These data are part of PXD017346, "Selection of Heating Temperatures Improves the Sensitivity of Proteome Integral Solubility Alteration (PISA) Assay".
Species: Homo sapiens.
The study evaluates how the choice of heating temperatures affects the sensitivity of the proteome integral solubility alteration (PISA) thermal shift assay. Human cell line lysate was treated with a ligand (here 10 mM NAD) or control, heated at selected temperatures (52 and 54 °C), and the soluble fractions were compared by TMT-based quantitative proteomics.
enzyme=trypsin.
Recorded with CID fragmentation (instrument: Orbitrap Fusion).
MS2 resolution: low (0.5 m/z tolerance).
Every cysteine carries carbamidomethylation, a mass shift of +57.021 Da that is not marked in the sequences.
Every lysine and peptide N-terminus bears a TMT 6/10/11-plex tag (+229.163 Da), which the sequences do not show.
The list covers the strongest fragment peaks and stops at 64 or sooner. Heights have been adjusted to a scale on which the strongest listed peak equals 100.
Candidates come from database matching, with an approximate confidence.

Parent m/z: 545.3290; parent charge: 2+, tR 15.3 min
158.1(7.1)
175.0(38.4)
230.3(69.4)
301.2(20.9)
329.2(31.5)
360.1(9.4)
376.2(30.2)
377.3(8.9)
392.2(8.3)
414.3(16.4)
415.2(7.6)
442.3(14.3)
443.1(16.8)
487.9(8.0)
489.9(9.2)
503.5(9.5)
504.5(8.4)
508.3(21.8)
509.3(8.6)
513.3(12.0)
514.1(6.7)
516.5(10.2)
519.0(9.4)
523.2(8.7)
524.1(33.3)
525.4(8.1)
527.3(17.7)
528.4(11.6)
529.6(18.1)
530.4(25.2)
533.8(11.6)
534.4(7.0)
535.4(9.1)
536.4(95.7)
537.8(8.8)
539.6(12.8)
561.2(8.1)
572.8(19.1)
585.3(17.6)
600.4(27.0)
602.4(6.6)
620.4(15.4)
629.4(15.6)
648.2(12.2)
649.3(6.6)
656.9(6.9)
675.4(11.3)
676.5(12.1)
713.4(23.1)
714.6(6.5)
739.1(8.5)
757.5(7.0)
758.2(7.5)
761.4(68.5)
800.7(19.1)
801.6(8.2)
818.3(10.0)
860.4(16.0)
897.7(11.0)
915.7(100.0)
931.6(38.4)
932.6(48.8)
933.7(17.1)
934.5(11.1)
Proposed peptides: {"VLSALSDR": "firm, 99%"}
Formula: C44[13C]4H85N12[15N]O15; Theoretical neutral mass: 1088.6393 Da; Mass error: +3.8 ppm; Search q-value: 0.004; Neutral mass: 1088.643 Da; Residues the ladder does not order: S6-D7
Identified fragments: 175.0 y1; 561.2 y5; 648.2 y6; 761.4 y7; 329.2 b1; 442.3 b2; 529.6 b3; 600.4 b4; 713.4 b5; 915.7 b7; 158.1 y1-NH3; 360.1 y3-NH3; 301.2 a1; 414.3 a2; 536.4 precursor-H2O++; 649.3 y6 iso1; 714.6 b5 iso1